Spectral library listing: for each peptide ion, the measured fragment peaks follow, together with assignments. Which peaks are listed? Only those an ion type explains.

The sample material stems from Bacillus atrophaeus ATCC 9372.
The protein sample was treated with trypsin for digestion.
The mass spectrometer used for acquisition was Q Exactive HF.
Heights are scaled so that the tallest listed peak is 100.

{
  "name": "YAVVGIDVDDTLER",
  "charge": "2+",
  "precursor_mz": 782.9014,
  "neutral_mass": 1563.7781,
  "peaks": {"136.075": [20, "immonium Y"],"143.118": [4, "internal-AV-CO"],"171.113": [2, "internal-AV"],"171.149": [12, "internal-VV-CO"],"175.119": [14, "y1"],"199.144": [6, "internal-VV"],"207.112": [23, "a2"],"235.107": [84, "b2"],"256.164": [3, "internal-VVG"],"270.180": [3, "internal-AVV"],"334.175": [50, "b3"],"385.206": [3, "internal-VGID"],"405.252": [5, "a4"],"433.242": [3, "b4"],"462.271": [5, "a5"],"490.264": [5, "b5"],"518.294": [15, "y4"],"538.272": [2, "y9++"],"616.308": [2, "y11++"],"633.320": [15, "y5"],"748.346": [16, "y6"],"847.415": [20, "y7"],"962.439": [51, "y8"],"1075.522": [23, "y9"],"1114.545": [3, "y10-H2O"],"1132.545": [100, "y10"],"1231.615": [44, "y11"],"1330.677": [5, "y12"],"1331.677": [5, "y12 13C"],"1401.719": [2, "y13"]}
}
Match probability: 0.90

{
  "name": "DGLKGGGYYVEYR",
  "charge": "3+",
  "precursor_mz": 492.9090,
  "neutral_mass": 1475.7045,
  "peaks": {"136.075": [100, "immonium Y"],"158.092": [5, "y1-NH3"],"175.118": [11, "y1"],"201.122": [4, "internal-VE-CO"],"229.117": [3, "internal-VE"],"235.143": [7, "internal-YV-CO"],"263.137": [2, "internal-YV"],"283.649": [3, "y4++"],"300.165": [4, "internal-KGGG"],"321.154": [5, "y2-NH3"],"335.132": [3, "internal-GGGY"],"338.181": [36, "y2"],"449.217": [6, "y3-H2O"],"467.224": [43, "y3"],"566.292": [40, "y4"],"585.296": [9, "b7"],"720.360": [3, "a8"],"729.353": [15, "y5"],"748.362": [17, "b8"],"893.410": [3, "b9-H2O"],"911.426": [6, "b9"],"1063.474": [2, "y9"]}
}
Match probability: 0.99